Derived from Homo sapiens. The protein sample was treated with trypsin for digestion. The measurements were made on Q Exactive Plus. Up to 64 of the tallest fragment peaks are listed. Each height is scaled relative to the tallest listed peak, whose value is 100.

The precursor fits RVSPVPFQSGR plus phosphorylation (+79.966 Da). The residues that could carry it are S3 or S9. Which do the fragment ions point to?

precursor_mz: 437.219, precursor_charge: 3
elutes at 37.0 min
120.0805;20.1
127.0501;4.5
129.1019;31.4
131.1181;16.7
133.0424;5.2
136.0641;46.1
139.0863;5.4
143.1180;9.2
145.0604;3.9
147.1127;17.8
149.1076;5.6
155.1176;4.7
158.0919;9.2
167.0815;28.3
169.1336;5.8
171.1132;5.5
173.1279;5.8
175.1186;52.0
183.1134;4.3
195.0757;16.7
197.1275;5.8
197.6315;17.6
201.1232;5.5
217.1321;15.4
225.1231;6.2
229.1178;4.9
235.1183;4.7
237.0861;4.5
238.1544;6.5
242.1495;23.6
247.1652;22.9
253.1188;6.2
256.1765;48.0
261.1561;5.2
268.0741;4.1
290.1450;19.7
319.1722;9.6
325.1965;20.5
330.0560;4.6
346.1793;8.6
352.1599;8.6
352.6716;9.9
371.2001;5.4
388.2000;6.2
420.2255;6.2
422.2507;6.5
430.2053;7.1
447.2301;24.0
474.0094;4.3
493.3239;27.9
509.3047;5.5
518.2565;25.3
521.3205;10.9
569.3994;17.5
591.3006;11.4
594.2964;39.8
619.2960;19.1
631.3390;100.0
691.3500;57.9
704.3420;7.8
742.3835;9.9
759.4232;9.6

For y4+ at 447.2301, y5+ at 594.2964 and y6+ at 691.3500, S3 gives a match and placement on S9 gives none. Position of the modification: S3. Written out: RVS[Phospho]PVPFQSGR.

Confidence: 99%
Marked peaks: y6+ at 691.35, y1+ at 175.12, b2+ at 256.18, y5+ at 594.30, y4+ at 447.23, b3-H3PO4+ at 325.20, b2-NH3++ at 120.08, b5+ at 619.30, a5+ at 591.30, b5-H3PO4+ at 521.32, y3+ at 319.17, y1-NH3+ at 158.09, y6++ at 346.18, y9+++ at 352.16, y4-NH3+ at 430.21, b4-H3PO4+ at 422.25